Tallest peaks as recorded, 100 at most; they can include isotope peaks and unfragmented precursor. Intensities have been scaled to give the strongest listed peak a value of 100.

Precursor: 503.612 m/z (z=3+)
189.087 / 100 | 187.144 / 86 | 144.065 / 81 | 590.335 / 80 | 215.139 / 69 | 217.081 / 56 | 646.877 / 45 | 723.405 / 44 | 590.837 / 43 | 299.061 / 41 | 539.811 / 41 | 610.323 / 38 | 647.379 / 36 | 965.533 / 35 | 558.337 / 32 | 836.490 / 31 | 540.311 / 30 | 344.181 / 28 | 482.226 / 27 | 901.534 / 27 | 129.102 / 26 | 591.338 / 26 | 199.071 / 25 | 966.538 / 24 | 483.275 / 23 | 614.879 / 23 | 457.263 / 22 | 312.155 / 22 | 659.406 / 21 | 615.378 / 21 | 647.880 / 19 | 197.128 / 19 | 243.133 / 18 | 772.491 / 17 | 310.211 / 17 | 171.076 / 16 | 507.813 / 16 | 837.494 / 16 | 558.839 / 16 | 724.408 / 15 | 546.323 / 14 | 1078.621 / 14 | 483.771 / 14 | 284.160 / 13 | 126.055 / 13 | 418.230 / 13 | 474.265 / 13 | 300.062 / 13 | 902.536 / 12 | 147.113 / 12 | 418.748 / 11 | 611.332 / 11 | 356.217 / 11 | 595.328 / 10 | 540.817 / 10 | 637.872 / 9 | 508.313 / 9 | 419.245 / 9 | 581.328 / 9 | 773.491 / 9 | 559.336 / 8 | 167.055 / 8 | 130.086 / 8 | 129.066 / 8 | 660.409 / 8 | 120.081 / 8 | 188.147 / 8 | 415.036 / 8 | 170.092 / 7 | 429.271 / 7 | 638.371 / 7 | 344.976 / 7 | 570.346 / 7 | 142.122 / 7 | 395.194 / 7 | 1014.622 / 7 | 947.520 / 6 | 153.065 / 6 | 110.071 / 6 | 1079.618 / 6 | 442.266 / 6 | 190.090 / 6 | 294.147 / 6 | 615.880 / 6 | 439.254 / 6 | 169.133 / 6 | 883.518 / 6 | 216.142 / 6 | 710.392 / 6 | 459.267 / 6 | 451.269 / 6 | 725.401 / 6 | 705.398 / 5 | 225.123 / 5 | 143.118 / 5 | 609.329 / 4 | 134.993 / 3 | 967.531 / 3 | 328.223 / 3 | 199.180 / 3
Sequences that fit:
- DTLTLEILKSTM(+15.99)K	99%
Modifications: oxidation on M12; Elemental formula: C65H117N15O23S; Monoisotopic mass: 1507.8167 Da; Protein match: Organic anion transporter 7 (SLC22A9, Q8IVM8); Protein's organism: Homo sapiens
Peak labels:
189.087,a2
187.144,internal-TL-CO
590.335,y10(2+)
215.139,internal-TL
217.081,b2
646.877,y11(2+)
723.405,y6
590.837,y10(2+)+i
539.811,y9(2+)
610.323,y5
647.379,y11(2+)+i
965.533,y8
558.337,y10-CH4SO(2+)
836.490,y7
540.311,y9(2+)+i
344.181,internal-TLE
482.226,y4
901.534,y8-CH4SO
129.102,y1-H2O
591.338,y10(2+)+2i
199.071,b2-H2O
966.538,y8+i
614.879,y11-CH4SO(2+)
457.263,internal-LTLE
312.155,b3-H2O
659.406,y6-CH4SO
615.378,y11-CH4SO(2+)+i
647.880,y11(2+)+2i
197.128,internal-TL-H2O
243.133,internal-LE
772.491,y7-CH4SO
310.211,internal-LTL-H2O
507.813,y9-CH4SO(2+)
837.494,y7+i
558.839,y10-CH4SO(2+)+i
724.408,y6+i
546.323,y5-CH4SO
1078.621,y9
418.230,y4-CH4SO
474.265,y8-H2O(2+)
902.536,y8-CH4SO+i
147.113,y1
418.748,y7(2+)
611.332,y5+i
356.217,internal-LEI
540.817,y9(2+)+2i
637.872,y11-H2O(2+)
508.313,y9-CH4SO(2+)+i
581.328,y10-H2O(2+)
773.491,y7-CH4SO+i
559.336,y10-CH4SO(2+)+2i
130.086,y1-NH3
660.409,y6-CH4SO+i
188.147,internal-TL-CO+i
429.271,internal-TLTL
638.371,y11-H2O(2+)+i
395.194,y3
1014.622,y9-CH4SO
947.520,y8-H2O
1079.618,y9+i
190.090,a2+i
294.147,y2
615.880,y11-CH4SO(2+)+2i
216.142,internal-TL+i
705.398,y6-H2O
225.123,internal-LE-H2O
328.223,internal-LTL

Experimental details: Material from Homo sapiens was analysed. The protein sample was treated with trypsin for digestion. Fragmented using HCD.